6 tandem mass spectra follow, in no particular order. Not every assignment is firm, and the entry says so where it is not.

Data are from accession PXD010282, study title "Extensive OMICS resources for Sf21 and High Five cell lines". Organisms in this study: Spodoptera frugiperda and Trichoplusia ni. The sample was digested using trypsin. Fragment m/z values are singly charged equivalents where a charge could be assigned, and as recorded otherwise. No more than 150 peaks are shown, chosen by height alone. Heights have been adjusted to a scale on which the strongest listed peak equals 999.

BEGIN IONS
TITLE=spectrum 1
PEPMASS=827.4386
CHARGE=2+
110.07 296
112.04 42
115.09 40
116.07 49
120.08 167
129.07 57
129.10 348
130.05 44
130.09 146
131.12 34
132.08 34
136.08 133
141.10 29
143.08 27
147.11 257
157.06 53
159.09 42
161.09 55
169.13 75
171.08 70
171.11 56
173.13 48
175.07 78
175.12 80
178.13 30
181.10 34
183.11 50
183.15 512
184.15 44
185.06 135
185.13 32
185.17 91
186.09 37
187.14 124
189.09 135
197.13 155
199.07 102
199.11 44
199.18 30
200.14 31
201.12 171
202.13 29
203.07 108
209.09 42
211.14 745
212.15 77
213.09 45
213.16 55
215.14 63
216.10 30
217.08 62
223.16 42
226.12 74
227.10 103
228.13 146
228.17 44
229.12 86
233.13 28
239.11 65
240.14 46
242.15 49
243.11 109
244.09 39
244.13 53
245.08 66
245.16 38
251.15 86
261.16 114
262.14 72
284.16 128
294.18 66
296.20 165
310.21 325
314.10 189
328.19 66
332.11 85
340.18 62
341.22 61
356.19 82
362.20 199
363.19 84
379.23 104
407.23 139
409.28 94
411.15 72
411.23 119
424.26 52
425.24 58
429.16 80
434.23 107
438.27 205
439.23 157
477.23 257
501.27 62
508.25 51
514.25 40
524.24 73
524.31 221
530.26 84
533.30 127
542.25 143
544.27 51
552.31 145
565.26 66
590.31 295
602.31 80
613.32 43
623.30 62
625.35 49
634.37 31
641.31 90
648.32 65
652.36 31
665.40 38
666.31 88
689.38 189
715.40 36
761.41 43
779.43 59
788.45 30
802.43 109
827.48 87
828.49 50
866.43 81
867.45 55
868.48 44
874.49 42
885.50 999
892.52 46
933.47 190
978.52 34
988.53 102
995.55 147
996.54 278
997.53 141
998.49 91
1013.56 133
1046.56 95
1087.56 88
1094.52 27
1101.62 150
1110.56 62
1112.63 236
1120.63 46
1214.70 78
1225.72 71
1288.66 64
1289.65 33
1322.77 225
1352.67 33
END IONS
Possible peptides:
  N[+0.9840]SEPLVQPVVLDTNK (99%)
Fragment ions: 129.10 is y1-H2O | 130.09 is y1-NH3 | 147.11 is y1 | 175.07 is a2 | 185.06 is b2-H2O | 203.07 is b2 | 244.13 is y2-NH3 | 261.16 is y2 | 296.20 is int(PVV) | 310.21 is int(PLV) | 314.10 is b3-H2O | 328.19 is int(VLD) | 332.11 is b3 | 340.18 is int(EPL) | 341.22 is int(LVQ) | 362.20 is y3 | 409.28 is int(PVVL) | 411.15 is b4-H2O | 424.26 is int(VQPV) | 429.16 is b4 | 438.27 is int(PLVQ) | 477.23 is y4 | 514.25 is a5 | 524.24 is b5-H2O | 542.25 is b5 | 590.31 is y5 | 623.30 is b6-H2O | 625.35 is int(PVVLDT) | 641.31 is b6 | 689.38 is y6 | 761.41 is y14-NH3++ | 788.45 is y7 | 866.43 is b8 | 868.48 is y8-NH3 | 885.50 is y8 | 995.55 is y9-H2O | 996.54 is y9-NH3 | 1013.56 is y9 | 1112.63 is y10 | 1225.72 is y11 | 1322.77 is y12

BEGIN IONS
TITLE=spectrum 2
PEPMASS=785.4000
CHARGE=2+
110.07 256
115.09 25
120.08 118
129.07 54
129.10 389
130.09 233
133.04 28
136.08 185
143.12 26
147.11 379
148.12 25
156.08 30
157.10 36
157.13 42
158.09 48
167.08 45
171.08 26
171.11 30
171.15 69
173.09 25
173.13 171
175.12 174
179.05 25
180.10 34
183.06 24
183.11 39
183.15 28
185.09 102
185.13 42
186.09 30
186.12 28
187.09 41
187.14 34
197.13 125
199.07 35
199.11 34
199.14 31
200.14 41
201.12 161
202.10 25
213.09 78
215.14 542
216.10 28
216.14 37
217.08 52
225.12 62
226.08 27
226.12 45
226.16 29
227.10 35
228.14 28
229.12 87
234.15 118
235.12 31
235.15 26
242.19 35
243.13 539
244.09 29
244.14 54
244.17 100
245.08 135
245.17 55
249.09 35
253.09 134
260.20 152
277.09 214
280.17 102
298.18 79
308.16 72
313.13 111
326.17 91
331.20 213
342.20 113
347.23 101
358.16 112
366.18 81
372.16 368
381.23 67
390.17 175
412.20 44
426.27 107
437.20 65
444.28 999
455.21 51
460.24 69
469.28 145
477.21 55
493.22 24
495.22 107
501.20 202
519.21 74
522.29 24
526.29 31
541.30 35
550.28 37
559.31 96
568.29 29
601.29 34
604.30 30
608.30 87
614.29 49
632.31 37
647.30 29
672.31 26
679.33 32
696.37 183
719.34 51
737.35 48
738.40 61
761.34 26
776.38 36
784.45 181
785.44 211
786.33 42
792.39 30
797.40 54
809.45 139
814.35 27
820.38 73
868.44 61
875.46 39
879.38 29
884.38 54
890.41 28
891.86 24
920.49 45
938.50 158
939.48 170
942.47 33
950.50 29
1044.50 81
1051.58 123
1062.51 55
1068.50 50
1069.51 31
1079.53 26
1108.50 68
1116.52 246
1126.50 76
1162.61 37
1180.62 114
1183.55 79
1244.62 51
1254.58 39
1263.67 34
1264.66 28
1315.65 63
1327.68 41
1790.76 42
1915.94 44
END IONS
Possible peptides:
  ELM[+15.9949]EIELHDPSLK (90%)
Fragment ions: 110.07 is imm H | 129.10 is y1-H2O | 130.09 is y1-NH3 | 147.11 is y1 | 148.12 is y1 13C | 157.10 is int(PS-CO) | 167.08 is int(PS-H2O) | 173.13 is int(SL-CO) | 183.11 is int(SL-H2O) | 185.09 is int(PS) | 201.12 is int(SL) | 213.09 is int(DP) | 215.14 is a2 | 225.12 is b2-H2O | 242.19 is y2-H2O | 243.13 is b2 | 244.14 is b2 13C | 249.09 is int(M[+15.9949]E-CO) | 253.09 is int(HD) | 260.20 is y2 | 277.09 is int(M[+15.9949]E) | 280.17 is int(PSL-H2O) | 298.18 is int(PSL) | 326.17 is b3-CH4SO | 347.23 is y3 | 366.18 is int(LHD) | 372.16 is b3-H2O | 390.17 is b3 | 426.27 is y4-H2O | 444.28 is y4 | 455.21 is b4-CH4SO | 495.22 is int(ELHD) | 501.20 is b4-H2O | 519.21 is b4 | 526.29 is y9++ | 541.30 is y5-H2O | 559.31 is y5 | 614.29 is b5-H2O | 696.37 is y6 | 761.34 is b6 | 809.45 is y7 | 920.49 is y8-H2O | 938.50 is y8 | 1051.58 is y9 | 1062.51 is b9-CH4SO | 1108.50 is b9-H2O | 1126.50 is b9 | 1162.61 is y10-H2O | 1180.62 is y10 | 1263.67 is y11-CH4SO

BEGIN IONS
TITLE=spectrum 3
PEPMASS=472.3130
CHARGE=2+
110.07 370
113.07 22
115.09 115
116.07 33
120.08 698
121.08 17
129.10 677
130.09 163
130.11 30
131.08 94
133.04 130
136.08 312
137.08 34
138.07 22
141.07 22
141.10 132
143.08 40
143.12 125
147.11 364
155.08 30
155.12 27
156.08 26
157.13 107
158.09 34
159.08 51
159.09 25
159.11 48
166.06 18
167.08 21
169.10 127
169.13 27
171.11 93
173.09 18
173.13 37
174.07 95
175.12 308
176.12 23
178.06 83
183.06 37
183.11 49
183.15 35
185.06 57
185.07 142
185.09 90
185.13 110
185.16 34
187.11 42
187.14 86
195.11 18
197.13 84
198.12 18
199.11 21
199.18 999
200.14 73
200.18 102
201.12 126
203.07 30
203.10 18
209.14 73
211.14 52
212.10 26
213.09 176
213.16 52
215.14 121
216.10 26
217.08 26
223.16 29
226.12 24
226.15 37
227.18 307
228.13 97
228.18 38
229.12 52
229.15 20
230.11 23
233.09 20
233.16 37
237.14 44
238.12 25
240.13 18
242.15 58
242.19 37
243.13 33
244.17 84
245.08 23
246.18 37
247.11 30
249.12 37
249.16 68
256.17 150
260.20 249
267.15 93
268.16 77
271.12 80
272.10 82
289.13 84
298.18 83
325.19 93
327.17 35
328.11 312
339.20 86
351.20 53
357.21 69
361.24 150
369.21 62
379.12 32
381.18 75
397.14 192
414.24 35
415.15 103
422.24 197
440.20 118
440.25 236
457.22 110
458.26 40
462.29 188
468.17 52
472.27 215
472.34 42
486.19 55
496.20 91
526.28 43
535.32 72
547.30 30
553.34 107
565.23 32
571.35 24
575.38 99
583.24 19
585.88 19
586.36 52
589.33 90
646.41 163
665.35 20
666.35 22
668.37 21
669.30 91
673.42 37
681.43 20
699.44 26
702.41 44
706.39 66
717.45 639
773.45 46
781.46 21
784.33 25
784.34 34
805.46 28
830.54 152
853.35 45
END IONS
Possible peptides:
  ILAALTTIK (99%)
Fragment ions: 129.10 is y1-H2O | 130.09 is y1-NH3 | 130.11 is y1-H2O 13C | 147.11 is y1 | 199.18 is a2 | 200.18 is a2 13C | 227.18 is b2 | 228.18 is b2 13C | 242.19 is y2-H2O | 256.17 is int(LAA) | 260.20 is y2 | 357.21 is int(AALT) | 361.24 is y3 | 462.29 is y4 | 575.38 is y5 | 646.41 is y6 | 699.44 is y7-H2O | 717.45 is y7 | 830.54 is y8

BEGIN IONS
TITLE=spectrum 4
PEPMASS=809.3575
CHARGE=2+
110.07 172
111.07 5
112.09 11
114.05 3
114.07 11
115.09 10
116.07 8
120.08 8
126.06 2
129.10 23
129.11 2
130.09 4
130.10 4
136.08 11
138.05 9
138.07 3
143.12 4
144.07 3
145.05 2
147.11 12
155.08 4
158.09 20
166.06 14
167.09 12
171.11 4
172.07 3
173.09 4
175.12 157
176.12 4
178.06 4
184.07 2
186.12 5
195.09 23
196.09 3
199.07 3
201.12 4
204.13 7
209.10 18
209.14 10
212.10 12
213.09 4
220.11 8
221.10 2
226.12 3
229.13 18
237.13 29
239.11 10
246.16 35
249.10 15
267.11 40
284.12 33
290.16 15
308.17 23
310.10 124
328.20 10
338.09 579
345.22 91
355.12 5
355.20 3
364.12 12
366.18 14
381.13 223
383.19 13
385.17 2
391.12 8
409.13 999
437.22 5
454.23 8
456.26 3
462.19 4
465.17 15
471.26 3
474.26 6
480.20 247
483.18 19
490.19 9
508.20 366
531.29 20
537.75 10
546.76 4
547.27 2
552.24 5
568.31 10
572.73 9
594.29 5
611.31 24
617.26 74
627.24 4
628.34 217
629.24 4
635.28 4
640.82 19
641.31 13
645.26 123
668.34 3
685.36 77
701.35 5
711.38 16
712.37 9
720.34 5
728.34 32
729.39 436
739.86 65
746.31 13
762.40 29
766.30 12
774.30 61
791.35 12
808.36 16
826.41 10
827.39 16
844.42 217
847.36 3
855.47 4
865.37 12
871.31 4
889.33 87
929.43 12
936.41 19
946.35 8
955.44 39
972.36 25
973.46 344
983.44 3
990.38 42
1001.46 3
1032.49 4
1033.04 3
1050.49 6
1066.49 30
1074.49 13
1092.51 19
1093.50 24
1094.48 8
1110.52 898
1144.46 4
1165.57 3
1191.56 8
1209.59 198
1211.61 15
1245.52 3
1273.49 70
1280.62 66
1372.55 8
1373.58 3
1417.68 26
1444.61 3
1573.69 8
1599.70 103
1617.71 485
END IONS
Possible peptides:
  C[+39.9949]GHAVHEDTPGEVAR (75%)
Fragment ions: 110.07 is imm H | 111.07 is imm H 13C | 112.09 is imm R-NH3 | 143.12 is int(AV-CO) | 155.08 is int(PG) | 158.09 is y1-NH3 | 167.09 is int(GH-CO) | 171.11 is int(AV) | 175.12 is y1 | 176.12 is y1 13C | 195.09 is int(GH) | 196.09 is int(GH) 13C | 209.10 is int(HA) | 209.14 is int(VH-CO) | 229.13 is y2-NH3 | 237.13 is int(VH) | 239.11 is int(HE-CO) | 246.16 is y2 | 249.10 is int(HE-H2O) | 267.11 is int(HE) | 284.12 is int(PGE) | 308.17 is int(HAV) | 310.10 is a3 | 328.20 is y3-NH3 | 338.09 is b3 | 345.22 is y3 | 366.18 is int(VHE) | 381.13 is a4 | 383.19 is int(PGEV) | 385.17 is int(TPGE) | 391.12 is b4-H2O | 409.13 is b4 | 437.22 is int(AVHE) | 454.23 is int(PGEVA) | 456.26 is y4-H2O | 474.26 is y4 | 480.20 is a5 | 483.18 is int(HEDT) | 490.19 is b5-H2O | 508.20 is b5 | 531.29 is y5 | 546.76 is y10-H2O++ | 572.73 is b11++ | 611.31 is y6-NH3 | 617.26 is a6 | 627.24 is b6-H2O | 628.34 is y6 | 640.82 is y12++ | 645.26 is b6 | 711.38 is y7-H2O | 712.37 is y7-NH3 | 729.39 is y7 | 746.31 is a7 | 774.30 is b7 | 826.41 is y8-H2O | 827.39 is y8-NH3 | 844.42 is y8 | 871.31 is b8-H2O | 889.33 is b8 | 955.44 is y9-H2O | 972.36 is b9-H2O | 973.46 is y9 | 990.38 is b9 | 1092.51 is y10-H2O | 1110.52 is y10 | 1191.56 is y11-H2O | 1209.59 is y11 | 1273.49 is b12 | 1280.62 is y12 | 1372.55 is b13 | 1417.68 is y13 | 1617.71 is prec

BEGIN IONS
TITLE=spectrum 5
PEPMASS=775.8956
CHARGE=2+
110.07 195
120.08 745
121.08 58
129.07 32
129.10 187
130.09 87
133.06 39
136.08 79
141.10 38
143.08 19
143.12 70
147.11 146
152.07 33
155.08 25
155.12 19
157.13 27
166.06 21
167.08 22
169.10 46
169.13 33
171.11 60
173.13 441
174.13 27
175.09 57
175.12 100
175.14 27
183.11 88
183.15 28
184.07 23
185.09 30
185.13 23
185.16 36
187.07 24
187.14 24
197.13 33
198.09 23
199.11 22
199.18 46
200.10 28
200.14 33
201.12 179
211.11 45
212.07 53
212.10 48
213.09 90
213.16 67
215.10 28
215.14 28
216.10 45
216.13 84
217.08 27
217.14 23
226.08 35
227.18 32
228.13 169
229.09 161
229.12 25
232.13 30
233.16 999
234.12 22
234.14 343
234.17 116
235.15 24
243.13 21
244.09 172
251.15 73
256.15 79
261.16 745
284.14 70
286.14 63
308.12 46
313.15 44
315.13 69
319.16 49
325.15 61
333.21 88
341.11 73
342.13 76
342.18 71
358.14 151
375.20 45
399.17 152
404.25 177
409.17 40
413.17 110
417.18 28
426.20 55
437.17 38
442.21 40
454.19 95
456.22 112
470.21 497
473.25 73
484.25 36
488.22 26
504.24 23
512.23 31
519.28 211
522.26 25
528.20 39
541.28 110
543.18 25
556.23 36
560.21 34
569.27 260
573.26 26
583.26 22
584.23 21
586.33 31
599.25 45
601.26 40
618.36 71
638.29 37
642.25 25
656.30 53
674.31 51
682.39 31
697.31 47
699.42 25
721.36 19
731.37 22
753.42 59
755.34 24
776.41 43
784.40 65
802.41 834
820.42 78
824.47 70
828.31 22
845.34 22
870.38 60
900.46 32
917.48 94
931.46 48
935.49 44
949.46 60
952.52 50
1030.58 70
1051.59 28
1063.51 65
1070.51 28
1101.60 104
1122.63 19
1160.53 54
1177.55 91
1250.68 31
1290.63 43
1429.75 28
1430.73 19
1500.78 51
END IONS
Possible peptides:
  LFINNEW[+15.9949]VDAVSK (75%)
Fragment ions: 120.08 is imm F | 121.08 is imm F 13C | 129.10 is y1-H2O | 130.09 is y1-NH3 | 143.12 is int(AV-CO) | 147.11 is y1 | 171.11 is int(AV) | 187.07 is int(DA) | 200.14 is int(IN-CO) | 215.10 is int(VD) | 216.10 is int(NE-CO) | 216.13 is y2-H2O | 217.14 is y2-H2O 13C | 226.08 is int(NE-H2O) | 228.13 is int(IN) | 229.09 is int(NN) | 233.16 is a2 | 234.14 is y2 | 234.17 is a2 13C | 235.15 is y2 13C | 244.09 is int(NE) | 261.16 is b2 | 286.14 is int(VDA) | 333.21 is y3 | 342.18 is int(INN) | 358.14 is int(NNE) | 375.20 is int(FIN) | 404.25 is y4 | 417.18 is int(W[+15.9949]VD) | 488.22 is int(W[+15.9949]VDA) | 519.28 is y5 | 560.21 is int(NNEW[+15.9949]) | 731.37 is b6 | 802.41 is y7-H2O | 820.42 is y7 | 931.46 is y8-H2O | 949.46 is y8 | 1063.51 is y9 | 1160.53 is y10-NH3 | 1177.55 is y10 | 1290.63 is y11

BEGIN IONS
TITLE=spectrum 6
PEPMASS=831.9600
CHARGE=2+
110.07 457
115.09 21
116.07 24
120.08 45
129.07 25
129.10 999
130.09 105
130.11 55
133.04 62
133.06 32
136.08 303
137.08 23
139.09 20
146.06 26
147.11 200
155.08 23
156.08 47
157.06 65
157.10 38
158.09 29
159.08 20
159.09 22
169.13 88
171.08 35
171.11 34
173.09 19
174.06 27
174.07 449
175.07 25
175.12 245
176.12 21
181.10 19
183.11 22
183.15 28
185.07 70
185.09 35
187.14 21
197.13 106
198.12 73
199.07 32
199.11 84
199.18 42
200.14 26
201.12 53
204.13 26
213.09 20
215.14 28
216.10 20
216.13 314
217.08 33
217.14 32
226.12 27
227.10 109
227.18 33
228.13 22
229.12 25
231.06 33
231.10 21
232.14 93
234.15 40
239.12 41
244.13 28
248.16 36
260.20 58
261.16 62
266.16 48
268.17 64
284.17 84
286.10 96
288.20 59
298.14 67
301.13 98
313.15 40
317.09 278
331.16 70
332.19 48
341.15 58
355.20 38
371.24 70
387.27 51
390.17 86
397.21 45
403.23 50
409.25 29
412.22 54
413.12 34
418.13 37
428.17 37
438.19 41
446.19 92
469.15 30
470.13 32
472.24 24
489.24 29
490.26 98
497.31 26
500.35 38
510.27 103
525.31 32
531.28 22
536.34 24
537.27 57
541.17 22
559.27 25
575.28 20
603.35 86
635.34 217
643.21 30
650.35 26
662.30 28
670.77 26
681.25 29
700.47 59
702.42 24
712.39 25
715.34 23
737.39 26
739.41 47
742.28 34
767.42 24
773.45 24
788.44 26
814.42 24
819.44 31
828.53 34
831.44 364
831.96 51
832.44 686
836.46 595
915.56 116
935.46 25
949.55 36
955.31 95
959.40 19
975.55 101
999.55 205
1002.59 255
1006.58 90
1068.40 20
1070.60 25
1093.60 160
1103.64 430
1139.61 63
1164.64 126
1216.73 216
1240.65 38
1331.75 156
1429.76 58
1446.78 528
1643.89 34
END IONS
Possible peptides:
  SKN[+0.9840]DITSSQSLLVIR via the M+1 peak (90%)
Fragment ions: 158.09 is y1-NH3 | 175.12 is y1 | 176.12 is y1 13C | 198.12 is b2-H2O | 199.11 is b2-NH3 | 216.13 is b2 | 217.14 is b2 13C | 288.20 is y2 | 313.15 is b3-H2O | 331.16 is b3 | 387.27 is y3 | 446.19 is b4 | 472.24 is int(KN[+0.9840]DI) | 531.28 is a5 | 559.27 is b5 | 700.47 is y6 | 828.53 is y7 | 915.56 is y8 | 1002.59 is y9 | 1103.64 is y10 | 1216.73 is y11 | 1331.75 is y12 | 1429.76 is y13-NH3 | 1446.78 is y13